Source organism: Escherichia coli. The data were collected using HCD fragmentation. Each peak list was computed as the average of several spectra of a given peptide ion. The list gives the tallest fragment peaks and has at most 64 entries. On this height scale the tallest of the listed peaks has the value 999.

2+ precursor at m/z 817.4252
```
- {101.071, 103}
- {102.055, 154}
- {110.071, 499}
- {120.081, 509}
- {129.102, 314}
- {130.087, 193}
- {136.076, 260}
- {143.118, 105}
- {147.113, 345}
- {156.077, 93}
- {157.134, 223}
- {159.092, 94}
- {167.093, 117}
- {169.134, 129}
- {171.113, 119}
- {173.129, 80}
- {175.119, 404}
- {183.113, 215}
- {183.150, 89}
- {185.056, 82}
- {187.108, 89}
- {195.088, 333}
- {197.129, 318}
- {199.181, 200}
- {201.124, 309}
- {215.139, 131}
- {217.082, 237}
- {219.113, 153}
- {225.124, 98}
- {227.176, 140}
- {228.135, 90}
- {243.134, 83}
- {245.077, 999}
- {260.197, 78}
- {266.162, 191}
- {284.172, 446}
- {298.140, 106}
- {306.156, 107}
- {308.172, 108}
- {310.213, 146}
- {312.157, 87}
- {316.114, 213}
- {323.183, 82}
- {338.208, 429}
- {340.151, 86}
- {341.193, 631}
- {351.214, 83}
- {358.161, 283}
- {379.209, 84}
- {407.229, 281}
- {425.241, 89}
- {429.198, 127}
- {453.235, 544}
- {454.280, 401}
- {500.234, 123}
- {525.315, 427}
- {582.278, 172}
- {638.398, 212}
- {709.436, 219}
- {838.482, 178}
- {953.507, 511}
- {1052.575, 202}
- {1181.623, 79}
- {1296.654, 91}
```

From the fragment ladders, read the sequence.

Since the precursor at m/z 817.4252 has charge 2+, its neutral mass is 1632.836 Da.

From a start of water plus a proton (19.018), the y ions read from the C-terminal end:
y1 147.113: +128.095 = K
y2 284.172: +137.059 = H
y3 341.193: +57.021 = G
y4 454.280: +113.087 = L/I
y5 525.315: +71.035 = A
y6 638.398: +113.083 = L/I
y7 709.436: +71.038 = A
y8 838.482: +129.046 = E
y9 953.507: +115.025 = D
y10 1052.575: +99.068 = V
y11 1181.623: +129.048 = E
y12 1296.654: +115.031 = D
Gap from the last y ion to MH+: 337.19 = an unresolved gap

b ladder as read from the N-terminus, with a proton (1.007) as the base:
b 225.124: +224.117 = an unresolved gap
b 338.208: +113.084 = L/I
b 453.235: +115.027 = D
b 582.278: +129.043 = E

That gives (224.117 Da)LDEVDEALALGHK; these steps do not settle the rest. L stands for leucine or isoleucine, which have the same mass.

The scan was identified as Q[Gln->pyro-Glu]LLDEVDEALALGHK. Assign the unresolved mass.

- Q[Gln->pyro-Glu]L: calculated 224.116, observed 224.117
Peptide mass: 1632.836 Da (calculated).

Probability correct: 0.99
Annotated peaks:
147.113 → y1
284.172 → y2
341.193 → y3
454.280 → y4
525.315 → y5
638.398 → y6
709.436 → y7
838.482 → y8
953.507 → y9
1052.575 → y10
1181.623 → y11
1296.654 → y12
225.124 → b2
338.208 → b3
453.235 → b4
582.278 → b5
129.102 → y1-H2O
130.087 → y1-NH3
266.162 → y2-H2O
323.183 → y3-H2O
197.129 → a2
310.213 → a3
425.241 → a4
143.118 → internal LG-CO
167.093 → internal GH-CO
171.113 → internal LG
195.088 → internal GH
199.181 → internal LL-CO
217.082 → internal DE-CO
227.176 → internal LL
245.077 → internal DE
308.172 → internal LGH
316.114 → internal DEA
340.151 → internal LDE-H2O
358.161 → internal LDE
379.209 → internal ALGH
429.198 → internal DEAL
102.055 → immonium E
110.071 → immonium H